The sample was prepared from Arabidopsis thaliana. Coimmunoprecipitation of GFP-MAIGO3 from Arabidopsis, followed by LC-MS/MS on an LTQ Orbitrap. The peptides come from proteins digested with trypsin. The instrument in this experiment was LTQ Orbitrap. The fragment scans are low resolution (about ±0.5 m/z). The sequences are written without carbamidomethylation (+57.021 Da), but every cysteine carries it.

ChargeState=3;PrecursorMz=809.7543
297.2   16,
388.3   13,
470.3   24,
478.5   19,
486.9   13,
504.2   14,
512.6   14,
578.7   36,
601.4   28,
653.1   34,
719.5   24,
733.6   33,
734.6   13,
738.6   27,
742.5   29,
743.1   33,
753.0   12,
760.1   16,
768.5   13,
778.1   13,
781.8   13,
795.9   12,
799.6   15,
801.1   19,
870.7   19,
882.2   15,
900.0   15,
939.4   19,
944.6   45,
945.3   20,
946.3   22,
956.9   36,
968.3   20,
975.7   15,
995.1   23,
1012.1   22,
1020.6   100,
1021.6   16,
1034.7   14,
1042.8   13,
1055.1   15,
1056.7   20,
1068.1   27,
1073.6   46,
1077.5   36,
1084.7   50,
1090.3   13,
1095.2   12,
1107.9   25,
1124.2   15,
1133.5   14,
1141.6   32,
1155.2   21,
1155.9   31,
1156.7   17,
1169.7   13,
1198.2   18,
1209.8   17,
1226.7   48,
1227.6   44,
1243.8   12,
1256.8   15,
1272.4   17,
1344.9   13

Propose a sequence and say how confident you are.
LTEENRNVQAAKENAELELQK (prob. 99%)

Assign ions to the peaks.
388.3 is y3 | 578.7 is b10²⁺ | 601.4 is y10²⁺ | 733.6 is b13-H2O²⁺ | 738.6 is y19³⁺ | 742.5 is b13²⁺ or y6-NH3 | 799.6 is b14²⁺ | 944.6 is y8 | 1020.6 is b18²⁺ | 1042.8 is y18²⁺ | 1056.7 is y9-NH3 or a9 | 1068.1 is b19-H2O²⁺ | 1073.6 is y9 | 1077.5 is b19²⁺ | 1084.7 is b9 | 1141.6 is b20²⁺ | 1155.9 is b10 | 1156.7 is b10 iso1 | 1226.7 is b11 | 1227.6 is b11 iso1

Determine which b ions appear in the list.
b9, b10, b11, b14, b18, b19 and b20.